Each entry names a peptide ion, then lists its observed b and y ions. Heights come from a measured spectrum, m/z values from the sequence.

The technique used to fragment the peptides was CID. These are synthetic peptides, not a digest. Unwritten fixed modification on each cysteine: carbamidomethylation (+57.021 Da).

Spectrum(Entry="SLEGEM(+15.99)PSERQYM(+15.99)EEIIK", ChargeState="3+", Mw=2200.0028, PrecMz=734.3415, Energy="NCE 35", mz=[260.197,316.187,330.166,373.281,387.187,471.236,502.324,516.230,535.265,566.751,613.316,631.366,663.265,677.837,712.312,721.353,760.318,769.880,778.401,785.829,843.397,847.350,850.351,907.919,914.872,936.429,941.465,1057.493,1069.523,1132.494,1225.625,1260.552,1354.667,1423.616,1441.699,1871.851], rel_int=[1,1,3,1,1,1,1,2,1,1,4,1,4,2,2,1,1,54,2,1,28,1,1,12,1,100,2,1,1,1,1,1,1,1,1,1], ion=["y2","y5 2+","b3","y3","b4","y7 2+","y4","b5","y8 2+","b10 2+","y9 2+","y5","b6","y10 2+","b12 2+","y11 2+","b7","y12 2+","y6","b13 2+","y13 2+","b8","b14 2+","y14 2+","b15 2+","y15 2+","y7","y17 2+","y8","b10","y9","b11","y10","b12","y11","y15"])

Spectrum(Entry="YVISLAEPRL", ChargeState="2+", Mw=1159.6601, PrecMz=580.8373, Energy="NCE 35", mz=[263.139,288.203,293.171,349.713,376.223,385.256,393.229,449.771,463.255,499.306,514.298,515.290,576.339,585.336,647.376,698.420,776.419,785.452,873.472,898.536,997.604,1029.573], rel_int=[42,1,1,3,17,100,1,38,24,1,63,23,1,66,26,26,23,63,1,64,1,1], ion=["b2","y2","y5 2+","y6 2+","b3","y3","y7 2+","y8 2+","b4","y9 2+","y4","b9 2+","b5","y5","b6","y6","b7","y7","b8","y8","y9","b9"])

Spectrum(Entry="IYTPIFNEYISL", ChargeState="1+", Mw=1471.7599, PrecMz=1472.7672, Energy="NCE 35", mz=[475.255,588.339,624.324,735.408,738.367,849.451,885.435,978.493,998.519,1095.572,1141.556,1196.620,1254.641,1341.672,1359.683], rel_int=[1,2,1,6,2,8,6,21,1,41,37,28,100,23,1], ion=["b4","b5","y5","b6","y6","b7","y7","b8","y8","y9","b9","y10","b10","b11","y11"])

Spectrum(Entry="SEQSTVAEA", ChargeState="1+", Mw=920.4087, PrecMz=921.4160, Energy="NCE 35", mz=[345.140,389.203,432.173,490.251,533.220,577.283,632.289,703.326,705.341,832.368,834.384], rel_int=[4,1,5,3,6,11,39,18,7,100,1], ion=["b3","y4","b4","y5","b5","y6","b6","b7","y7","b8","y8"])

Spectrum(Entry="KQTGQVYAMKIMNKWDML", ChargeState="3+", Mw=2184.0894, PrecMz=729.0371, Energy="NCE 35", mz=[208.119,257.161,263.142,272.148,321.682,346.675,358.208,378.169,403.214,415.230,438.732,469.217,504.253,525.759,543.289,564.249,568.300,589.807,624.842,655.327,690.362,690.845,692.344,747.384,772.377,805.420,806.387,811.431,821.911,876.457,885.941,904.471,914.451,937.427,961.984,964.975,1007.498,1027.505,1029.005,1050.511,1135.593,1178.606,1248.677,1309.646,1379.717,1380.684,1493.760,1543.747,1621.855], rel_int=[1,2,5,1,2,1,4,1,2,3,2,5,4,4,9,7,6,13,39,13,29,29,17,5,8,11,27,23,5,18,2,18,16,30,59,62,31,18,100,27,8,10,1,2,1,3,1,1,1], ion=["b4 2+","b2","y2","b5 2+","b6 2+","y5 2+","b3","y3","b7 2+","b4","b8 2+","y7 2+","b9 2+","y8 2+","b5","y4","b10 2+","y9 2+","b11 2+","y10 2+","b12 2+","y11 2+","y5","b13 2+","y12 2+","b7","y6","b14 2+","y13 2+","b8","y14 2+","b15 2+","y15 2+","y7","b16 2+","y16 2+","b9","b17 2+","y17 2+","y8","b10","y9","b11","y10","b12","y11","b13","y12","b14"])

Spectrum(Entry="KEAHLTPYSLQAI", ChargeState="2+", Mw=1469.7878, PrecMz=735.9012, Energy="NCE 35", mz=[258.145,329.182,331.198,389.216,444.282,466.241,514.264,531.314,570.806,579.325,607.332,634.835,670.354,680.373,694.377,777.425,791.430,892.477,940.489,1005.562,1027.521,1140.605,1142.620,1213.658,1268.663,1339.700,1342.700], rel_int=[1,3,4,1,3,6,3,3,8,35,9,84,100,56,2,1,49,20,10,4,7,17,3,2,4,1,1], ion=["b2","b3","y3","b7 2+","y4","b4","b9 2+","y5","b10 2+","b5","y11 2+","b11 2+","b12 2+","b6","y6","b7","y7","y8","b8","y9","b9","b10","y10","y11","b11","b12","y12"])

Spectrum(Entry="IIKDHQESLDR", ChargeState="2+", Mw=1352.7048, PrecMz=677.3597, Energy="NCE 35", mz=[227.175,290.146,304.182,310.156,355.270,368.211,374.185,403.230,470.297,476.248,490.262,500.228,532.790,564.276,590.304,607.356,619.305,620.818,735.415,747.363,864.457,884.422,951.489,999.449,1064.573,1127.544,1179.600], rel_int=[3,5,27,1,3,1,1,6,23,2,19,4,2,100,6,18,16,27,9,22,12,58,7,61,6,17,26], ion=["b2","y2","b5 2+","y5 2+","b3","b6 2+","y6 2+","y3","b4","b8 2+","y4","y8 2+","b9 2+","y9 2+","b10 2+","b5","y5","y10 2+","b6","y6","b7","y7","b8","y8","b9","y9","b10"])

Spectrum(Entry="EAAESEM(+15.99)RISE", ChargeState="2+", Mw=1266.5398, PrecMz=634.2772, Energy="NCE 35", mz=[201.087,235.092,272.124,326.160,348.177,401.167,434.197,460.693,488.199,498.719,504.278,517.235,534.237,560.751,569.756,617.241,651.313,764.277,780.356,867.388,920.378,996.430,1033.462,1067.467,1120.494,1138.505], rel_int=[12,65,5,1,5,8,4,12,3,6,22,21,27,79,4,6,18,4,22,65,11,19,100,11,9,1], ion=["b2","y2","b3","y5 2+","y3","b4","y7 2+","b8 2+","b5","y8 2+","y4","b9 2+","y9 2+","b10 2+","y10 2+","b6","y5","b7","y6","y7","b8","y8","b9","y9","b10","y10"])

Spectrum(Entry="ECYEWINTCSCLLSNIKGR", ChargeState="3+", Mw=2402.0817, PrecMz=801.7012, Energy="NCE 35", mz=[232.140,237.163,290.081,294.185,337.701,360.235,394.243,453.144,473.319,530.800,574.316,582.186,587.362,654.332,674.394,761.877,768.266,787.478,818.419,881.350,900.562,911.459,975.980,995.393,1057.511,1060.593,1086.482,1096.440,1137.527,1147.625,1256.471,1307.656,1343.503,1729.702], rel_int=[1,1,2,2,3,1,2,1,1,7,5,2,4,10,4,100,6,6,97,4,3,82,36,1,32,1,1,1,1,1,1,1,1,1], ion=["y2","y4 2+","b2","y5 2+","y6 2+","y3","y7 2+","b3","y4","y9 2+","y10 2+","b4","y5","y11 2+","y6","y13 2+","b5","y7","y14 2+","b6","y8","y15 2+","y16 2+","b7","y17 2+","y9","b17 2+","b8","y18 2+","y10","b9","y11","b10","b13"])

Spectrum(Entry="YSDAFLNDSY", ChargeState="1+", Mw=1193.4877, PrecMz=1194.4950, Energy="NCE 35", mz=[366.130,384.140,437.167,498.183,584.235,611.267,697.319,758.336,811.362,829.373,926.389,944.400,1013.421,1031.432], rel_int=[6,1,6,10,26,57,71,46,46,14,100,12,86,7], ion=["b3","y3","b4","y4","b5","y5","b6","y6","b7","y7","b8","y8","b9","y9"])

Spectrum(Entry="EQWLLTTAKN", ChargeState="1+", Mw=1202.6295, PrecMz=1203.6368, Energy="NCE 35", mz=[433.241,444.188,534.288,557.272,647.372,670.356,760.456,771.404,872.451,943.488,946.536,1071.583,1074.594], rel_int=[11,12,46,13,46,50,27,33,26,100,47,34,36], ion=["y4","b3","y5","b4","y6","b5","y7","b6","b7","b8","y8","b9","y9"])

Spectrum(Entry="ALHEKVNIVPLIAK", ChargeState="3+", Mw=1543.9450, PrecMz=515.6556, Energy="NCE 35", mz=[147.113,166.121,185.128,218.150,226.119,271.189,290.166,322.187,331.234,377.265,396.722,434.287,444.318,451.230,453.264,483.821,502.798,541.371,547.868,551.324,579.325,607.866,612.390,640.439,664.408,678.393,680.919,699.927,737.461,753.523,792.436,867.566,905.520,966.635,1004.589,1094.730,1214.726], rel_int=[1,1,6,5,1,6,1,13,5,1,13,1,12,6,27,1,50,100,5,1,4,12,35,29,10,6,98,5,1,8,3,4,5,1,5,1,1], ion=["y1","y3 2+","b2","y2","b4 2+","y5 2+","b5 2+","b3","y3","y7 2+","b7 2+","y8 2+","y4","b4","b8 2+","y9 2+","b9 2+","y5","y10 2+","b10 2+","b5","b11 2+","y11 2+","y6","b12 2+","b6","y12 2+","b13 2+","y13 2+","y7","b7","y8","b8","y9","b9","y10","b11"])